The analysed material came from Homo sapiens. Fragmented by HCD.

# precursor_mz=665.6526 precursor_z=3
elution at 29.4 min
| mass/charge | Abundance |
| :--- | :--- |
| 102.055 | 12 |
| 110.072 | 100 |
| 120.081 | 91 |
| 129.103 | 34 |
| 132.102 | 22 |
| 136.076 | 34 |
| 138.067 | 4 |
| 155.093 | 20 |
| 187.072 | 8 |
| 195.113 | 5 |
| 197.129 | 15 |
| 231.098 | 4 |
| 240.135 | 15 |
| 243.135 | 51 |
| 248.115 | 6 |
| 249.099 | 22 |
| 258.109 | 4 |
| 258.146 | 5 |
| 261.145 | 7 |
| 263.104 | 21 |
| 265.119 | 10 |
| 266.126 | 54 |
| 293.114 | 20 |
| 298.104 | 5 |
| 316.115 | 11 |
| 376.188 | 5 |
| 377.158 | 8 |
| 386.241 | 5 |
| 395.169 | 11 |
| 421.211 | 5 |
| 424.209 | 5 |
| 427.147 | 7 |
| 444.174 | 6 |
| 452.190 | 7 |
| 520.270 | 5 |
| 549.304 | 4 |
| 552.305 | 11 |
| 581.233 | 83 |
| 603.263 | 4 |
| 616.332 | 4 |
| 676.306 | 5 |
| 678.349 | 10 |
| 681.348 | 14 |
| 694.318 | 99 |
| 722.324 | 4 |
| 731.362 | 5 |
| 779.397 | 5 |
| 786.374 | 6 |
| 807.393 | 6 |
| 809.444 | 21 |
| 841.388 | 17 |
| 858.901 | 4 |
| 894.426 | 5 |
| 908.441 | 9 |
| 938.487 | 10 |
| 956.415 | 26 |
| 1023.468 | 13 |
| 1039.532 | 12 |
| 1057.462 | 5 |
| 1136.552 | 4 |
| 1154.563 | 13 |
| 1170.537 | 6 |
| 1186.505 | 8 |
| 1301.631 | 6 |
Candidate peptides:
* HQEGEIFDTEKEKYEI, near certain, 99%
Elemental formula: C88H131N21O32
From protein: Large ribosomal subunit protein eL6 (RPL6, Q02878)
Species: Homo sapiens
Observed mass: 1993.936 Da
Ion assignments: 102.055 imm E; 110.072 imm H; 120.081 imm F; 132.102 y(1); 136.076 imm Y; 187.072 internal-EG; 231.098 internal-TE; 240.135 internal-EK-H2O; 243.135 y(2)-H2O; 248.115 b(2)-H2O; 249.099 b(2)-NH3; 258.109 internal-QE; 258.146 internal-EK; 261.145 y(2); 263.104 internal-FD; 265.119 internal-YE-CO; 266.126 b(2); 293.114 internal-YE; 298.104 internal-EGE-H2O; 316.115 internal-EGE; 376.188 internal-IFD; 377.158 b(3)-H2O; 386.241 internal-KEK; 395.169 b(3); 421.211 internal-EKY; 424.209 y(3); 444.174 internal-QEGE; 452.190 b(4); 520.270 y(8)++; 549.304 internal-KEKY; 552.305 y(4); 581.233 b(5); 676.306 b(6)-H2O; 681.348 y(5); 694.318 b(6); 722.324 b(12)++; 786.374 b(13)++; 809.444 y(6); 841.388 b(7); 858.901 b(14)-H2O++; 938.487 y(7); 956.415 b(8); 1039.532 y(8); 1057.462 b(9); 1136.552 y(9)-H2O; 1154.563 y(9); 1186.505 b(10); 1301.631 y(10)